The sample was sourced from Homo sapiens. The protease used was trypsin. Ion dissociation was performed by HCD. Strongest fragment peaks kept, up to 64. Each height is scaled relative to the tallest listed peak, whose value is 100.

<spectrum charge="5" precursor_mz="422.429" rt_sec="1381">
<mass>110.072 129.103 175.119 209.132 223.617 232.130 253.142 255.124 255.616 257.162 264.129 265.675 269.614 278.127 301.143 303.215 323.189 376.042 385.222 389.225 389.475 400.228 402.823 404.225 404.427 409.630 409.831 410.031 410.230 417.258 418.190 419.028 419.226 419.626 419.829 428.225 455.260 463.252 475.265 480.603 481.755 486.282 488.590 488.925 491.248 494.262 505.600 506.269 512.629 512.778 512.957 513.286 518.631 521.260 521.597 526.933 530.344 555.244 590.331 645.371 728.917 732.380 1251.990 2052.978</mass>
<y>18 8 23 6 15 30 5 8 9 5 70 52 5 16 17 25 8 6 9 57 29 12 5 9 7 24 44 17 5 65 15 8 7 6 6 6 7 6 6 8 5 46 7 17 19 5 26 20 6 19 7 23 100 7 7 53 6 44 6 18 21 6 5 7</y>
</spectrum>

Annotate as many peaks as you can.
175.119 = y1 +R, 303.215 = y2 +K, 417.258 = y3 +N, 209.132 = y3^2, 530.344 = y4 +I, 265.675 = y4^2, 645.371 = y5 +D, 323.189 = y5^2, 481.755 = y8^2 +STE, 728.917 = y12^2, 486.282 = y12^3, 518.631 = y13^3 +P, 418.190 = b3 +M[+15.9949]RN, 555.244 = b4 +H, 278.127 = b4^2, 732.380 = b12^2, 488.590 = b12^3, 526.933 = b13^3 +D, 400.228 = y3-17, 257.162 = y4-17^2, 491.248 = b4-64, 269.614 = b4-17^2, 409.630 = precursor-64^5, 419.028 = precursor-17^5, 110.072 = imm H, 409.831 = precursor-64^5 iso1, 410.031 = precursor-64^5 iso2, 410.230 = precursor-64^5 iso3, 419.226 = precursor-17^5 iso1

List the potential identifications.
M[+15.9949]RNHPPRKISTEDINKR
Assignment confidence: almost certain, 99%
Could also be: none

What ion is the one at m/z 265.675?
That's y4^2 at m/z 265.675, in other words the last 4 residues (INKR), charge 2+.

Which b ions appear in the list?
b3, b4, b12 and b13.